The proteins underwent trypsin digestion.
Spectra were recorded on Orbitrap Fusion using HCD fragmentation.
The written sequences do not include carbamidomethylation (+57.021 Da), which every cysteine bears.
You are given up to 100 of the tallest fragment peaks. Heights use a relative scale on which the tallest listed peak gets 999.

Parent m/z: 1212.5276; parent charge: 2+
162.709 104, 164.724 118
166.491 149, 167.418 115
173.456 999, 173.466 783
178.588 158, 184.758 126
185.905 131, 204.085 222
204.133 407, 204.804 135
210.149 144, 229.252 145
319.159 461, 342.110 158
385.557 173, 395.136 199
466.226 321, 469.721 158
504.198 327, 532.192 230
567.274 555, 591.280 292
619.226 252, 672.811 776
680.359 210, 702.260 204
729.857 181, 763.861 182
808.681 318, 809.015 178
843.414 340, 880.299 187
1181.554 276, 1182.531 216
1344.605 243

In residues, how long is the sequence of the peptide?
21 residues.

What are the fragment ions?
y2 at 204.133, y3 at 319.159, y4 at 466.226, y5 at 567.274, y6 at 680.359, y7 at 843.414, y11 at 1181.554, y11^2+ at 591.280, y12 at 1344.605, y12^2+ at 672.811, b3 at 395.136, b4 at 532.192, b5 at 619.226, b7 at 880.299, y14-H2O^2+ at 763.861, b6-H2O at 702.260, a4 at 504.198

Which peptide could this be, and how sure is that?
{"YACHSTCSIYGSGHYITFDGK": "99%"}

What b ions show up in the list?
b3, b4, b5 and b7.

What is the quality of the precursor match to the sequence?
With a calculated m/z of 1212.5228, the error comes to +4.0 ppm.